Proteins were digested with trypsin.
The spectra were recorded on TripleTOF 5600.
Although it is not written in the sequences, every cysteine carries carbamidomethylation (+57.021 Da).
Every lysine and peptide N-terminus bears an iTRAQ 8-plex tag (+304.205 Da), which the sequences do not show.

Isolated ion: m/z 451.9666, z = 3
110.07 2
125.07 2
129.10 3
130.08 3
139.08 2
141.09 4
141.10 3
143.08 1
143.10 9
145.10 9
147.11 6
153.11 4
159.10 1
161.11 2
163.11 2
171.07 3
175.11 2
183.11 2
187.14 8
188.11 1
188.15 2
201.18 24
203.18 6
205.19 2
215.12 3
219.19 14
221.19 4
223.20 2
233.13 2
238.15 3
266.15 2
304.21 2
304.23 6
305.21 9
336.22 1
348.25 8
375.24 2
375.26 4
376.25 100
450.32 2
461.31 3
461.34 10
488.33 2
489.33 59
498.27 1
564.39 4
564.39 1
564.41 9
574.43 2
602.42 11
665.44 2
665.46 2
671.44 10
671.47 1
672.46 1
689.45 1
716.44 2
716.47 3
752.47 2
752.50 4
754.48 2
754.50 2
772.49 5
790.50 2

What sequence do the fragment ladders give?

The precursor's neutral mass is 1352.878 Da, given m/z 451.9666 and charge 3+.

Take a proton (1.007) as the start and read the b series from the N-terminus:
b1 376.25: +375.24 = A with the terminal +304.21
b2 489.33: +113.08 = L/I
b3 602.42: +113.09 = L/I
b4 689.45: +87.03 = S
b5 790.50: +101.05 = T
From the last b ion to the whole peptide (MH+, less water): 545.37 = a gap that may be K(+304.21) + L/I (this step gives no order)

Reading, N- to C-terminus: ALLST<gap 545.37> (unresolved stretches are given as masses). Mass does not tell L from I, so L stands for either.

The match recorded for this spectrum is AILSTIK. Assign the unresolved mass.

- IK[iTRAQ8plex]: calculated 545.384, observed 545.37
Its calculated mass is 1352.885 Da, and the precursor gives 1352.878.

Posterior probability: 95%
Annotated peaks: 376.25 [b1], 489.33 [b2], 602.42 [b3], 461.34 [a2], 671.44 [b4-H2O], 564.41 [y2], 348.25 [a1], 772.49 [b5-H2O], 752.50 [y4], 790.50 [b5], 665.44 [y3], 574.43 [a3], 689.45 [b4]